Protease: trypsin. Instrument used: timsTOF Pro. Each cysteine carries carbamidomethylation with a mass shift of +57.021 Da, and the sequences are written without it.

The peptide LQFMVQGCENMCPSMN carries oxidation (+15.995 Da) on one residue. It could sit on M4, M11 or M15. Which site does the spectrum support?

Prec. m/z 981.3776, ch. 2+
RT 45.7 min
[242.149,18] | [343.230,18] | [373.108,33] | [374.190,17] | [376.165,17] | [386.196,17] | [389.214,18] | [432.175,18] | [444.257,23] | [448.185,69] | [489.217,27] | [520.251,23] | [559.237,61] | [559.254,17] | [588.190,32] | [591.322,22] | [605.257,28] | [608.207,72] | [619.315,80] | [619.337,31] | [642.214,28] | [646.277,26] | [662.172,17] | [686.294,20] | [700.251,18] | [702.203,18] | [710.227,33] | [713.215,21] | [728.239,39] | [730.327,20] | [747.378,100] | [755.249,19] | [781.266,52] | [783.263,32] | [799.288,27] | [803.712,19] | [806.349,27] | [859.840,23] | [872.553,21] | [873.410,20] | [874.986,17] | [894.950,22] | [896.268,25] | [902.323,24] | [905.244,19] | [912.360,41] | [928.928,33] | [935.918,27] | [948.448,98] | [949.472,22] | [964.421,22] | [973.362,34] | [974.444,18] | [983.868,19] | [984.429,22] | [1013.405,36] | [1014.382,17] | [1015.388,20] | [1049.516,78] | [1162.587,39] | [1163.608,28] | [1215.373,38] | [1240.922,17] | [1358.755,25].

The modification lies on M11, hence LQFMVQGCENM[Oxidation]CPSMN. The ions y4 at 448.185 and y5 at 608.207 fit M11 and not M15. The evidence from b5 at 619.337, b6 at 747.378 and y10 at 1215.373 fits M11 and not M4.

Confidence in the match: 99%
Explained peaks: b6 (747.378), y5 (608.207), y4 (448.185), y10 (1215.373), b5 (619.337), b4 (520.251), b8 (964.421), a5 (591.322), y6 (755.249), b3 (389.214), b2 (242.149)